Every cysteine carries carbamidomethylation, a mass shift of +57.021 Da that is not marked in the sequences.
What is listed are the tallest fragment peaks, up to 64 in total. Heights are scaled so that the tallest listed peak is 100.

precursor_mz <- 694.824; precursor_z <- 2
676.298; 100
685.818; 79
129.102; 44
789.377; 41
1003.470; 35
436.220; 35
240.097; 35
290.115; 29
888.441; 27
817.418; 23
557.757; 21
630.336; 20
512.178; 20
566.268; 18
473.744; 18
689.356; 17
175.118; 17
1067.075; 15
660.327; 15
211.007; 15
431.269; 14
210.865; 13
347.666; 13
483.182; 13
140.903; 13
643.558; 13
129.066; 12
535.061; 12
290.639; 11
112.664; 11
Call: EQQDAQEEQKR
Est. probability: 99%
Competing matches: none in contention
Mods: none | Calculated monoisotopic mass: 1387.6328 Da | Share of listed intensity explained: 45% | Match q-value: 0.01 | Protein match: Uncharacterized protein (AXG93_1520s1100, A0A176VH90) | Precursor neutral mass: 1387.633 Da
Interpreted peaks: 175.118 is y1, 240.097 is b2-H2O, 431.269 is y3, 436.220 is y7-NH3(2+), 483.182 is b4-H2O, 557.757 is y9-NH3(2+), 566.268 is y9(2+), 685.818 is precursor-H2O(2+), 689.356 is y5, 817.418 is y6, 888.441 is y7, 1003.470 is y8

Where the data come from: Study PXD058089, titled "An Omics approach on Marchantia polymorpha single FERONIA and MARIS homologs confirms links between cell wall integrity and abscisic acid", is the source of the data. Species of origin: Marchantia polymorpha. Enzyme: trypsin. Tandem mass spectra were obtained on Q Exactive Plus by means of HCD fragmentation.